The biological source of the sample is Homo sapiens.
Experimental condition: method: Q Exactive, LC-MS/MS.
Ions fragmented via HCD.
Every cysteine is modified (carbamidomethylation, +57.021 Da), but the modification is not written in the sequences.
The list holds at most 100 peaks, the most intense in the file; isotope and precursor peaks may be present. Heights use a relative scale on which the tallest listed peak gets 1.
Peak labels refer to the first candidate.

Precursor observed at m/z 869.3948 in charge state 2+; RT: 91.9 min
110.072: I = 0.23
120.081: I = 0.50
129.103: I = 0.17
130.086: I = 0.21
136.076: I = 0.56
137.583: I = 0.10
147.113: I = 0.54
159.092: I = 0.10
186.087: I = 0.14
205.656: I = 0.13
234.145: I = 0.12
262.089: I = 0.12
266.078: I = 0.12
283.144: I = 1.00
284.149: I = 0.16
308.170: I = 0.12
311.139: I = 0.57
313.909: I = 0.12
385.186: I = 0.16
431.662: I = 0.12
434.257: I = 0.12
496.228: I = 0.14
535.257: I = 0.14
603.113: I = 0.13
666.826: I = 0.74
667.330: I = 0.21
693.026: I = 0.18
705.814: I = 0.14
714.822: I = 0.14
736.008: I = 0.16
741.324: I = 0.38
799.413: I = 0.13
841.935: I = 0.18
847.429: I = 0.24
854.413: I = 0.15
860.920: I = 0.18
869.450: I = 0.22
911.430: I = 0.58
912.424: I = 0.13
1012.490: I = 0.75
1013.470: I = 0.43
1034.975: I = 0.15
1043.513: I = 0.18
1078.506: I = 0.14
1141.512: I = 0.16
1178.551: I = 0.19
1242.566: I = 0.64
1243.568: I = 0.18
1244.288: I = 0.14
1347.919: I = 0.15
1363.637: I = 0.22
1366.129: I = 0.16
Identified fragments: 147.113 y1 | 234.145 y2 | 741.324 y6 | 854.413 y7 | 911.430 y8 | 1012.490 y9 | 1141.512 y10 | 1242.566 y11 | 311.139 b2 | 496.228 b4 | 129.103 y1-H2O | 130.086 y1-NH3 | 847.429 y8-CH4SO | 705.814 y13-NH3^2 | 283.144 a2 | 186.087 int. GQ | 120.081 immonium F | 136.076 immonium Y | 284.149 a2+i | 1243.568 y11+i
Top hit: FYGQTETGLTCM(+15.99)VSK
Probability: 99%
Modifications: oxidation on M12; Elemental formula: C74H116N18O26S2; Precursor error: +0.1 ppm; Intensity explained: 56%; Protein: Acyl-coenzyme A synthetase ACSM2B, mitochondrial (ACSM2B, Q68CK6); Neutral mass: 1736.775 Da; Stretches of unproven order: F1-Y2, G3-Q4, T10-V13